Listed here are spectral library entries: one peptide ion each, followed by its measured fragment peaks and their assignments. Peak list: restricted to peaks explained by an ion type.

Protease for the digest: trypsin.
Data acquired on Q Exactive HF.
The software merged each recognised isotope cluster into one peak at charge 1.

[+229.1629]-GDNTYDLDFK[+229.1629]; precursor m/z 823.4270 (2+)
120.081 46 immonium F
136.075 64 immonium Y
230.169 999 tag ion
259.196 47 a1
287.190 118 b1
376.274 305 y1
402.216 537 b2
488.264 48 a3
516.259 219 b3
523.342 900 y2
589.311 196 a4
599.296 33 b4-H2O
617.306 169 b4
638.368 146 y3
751.451 193 y4
752.373 118 a5
780.368 95 b5
866.477 76 y5
877.384 38 b6-H2O
878.369 57 b6-NH3
895.395 585 b6
1008.479 69 b7
1029.541 39 y6
1123.505 342 b8
1244.627 55 y8
Estimated confidence: 99%

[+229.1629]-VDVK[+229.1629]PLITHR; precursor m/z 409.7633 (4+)
158.092 81 y1-NH3
175.118 316 y1
183.148 119 int(PL-CO)
211.143 54 int(PL)
230.169 999 tag ion
239.112 128 int(TH)
295.149 69 y2-NH3
301.242 69 a1
312.176 63 y2
329.237 87 b1
396.197 42 y3-NH3
413.223 309 y3
444.263 839 b2
499.322 31 b5++
526.307 230 y4
543.331 79 b3
555.864 73 b6++
639.390 124 y5
736.442 108 y6
872.591 452 a4
900.586 996 b4
Estimated confidence: 99%